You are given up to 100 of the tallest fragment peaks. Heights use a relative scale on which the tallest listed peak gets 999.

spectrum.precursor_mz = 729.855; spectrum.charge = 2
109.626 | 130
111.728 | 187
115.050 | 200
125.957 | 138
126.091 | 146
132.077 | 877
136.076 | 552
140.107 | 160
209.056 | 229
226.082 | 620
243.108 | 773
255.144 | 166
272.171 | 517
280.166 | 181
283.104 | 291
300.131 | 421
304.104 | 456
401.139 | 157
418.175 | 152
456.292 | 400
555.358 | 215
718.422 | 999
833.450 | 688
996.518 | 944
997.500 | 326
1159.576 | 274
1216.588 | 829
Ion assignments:
  272.171 y2
  456.292 y3
  555.358 y4
  718.422 y5
  833.450 y6
  996.518 y7
  1159.576 y8
  1216.588 y9
  243.108 b2
  300.131 b3
  255.144 y2-NH3
  226.082 b2-NH3
  283.104 b3-NH3
  136.076 imm Y
Leading candidate: NQGYYDYVK(+56.03)PR
Match probability: 0.90
Monoisotopic mass: 1457.6939 Da
Intensity explained: 70%
Backbone bonds with an ion: 8 of 10
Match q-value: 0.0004
Species: Mus musculus
Neutral mass: 1457.695 Da
Order not fixed by the main ion series: N1-Q2, P10-R11

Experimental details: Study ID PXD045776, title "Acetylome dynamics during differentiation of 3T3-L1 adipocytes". Species of origin: Mus musculus. The enzyme used for digestion was trypsin. For these measurements the instrument was Q Exactive HF.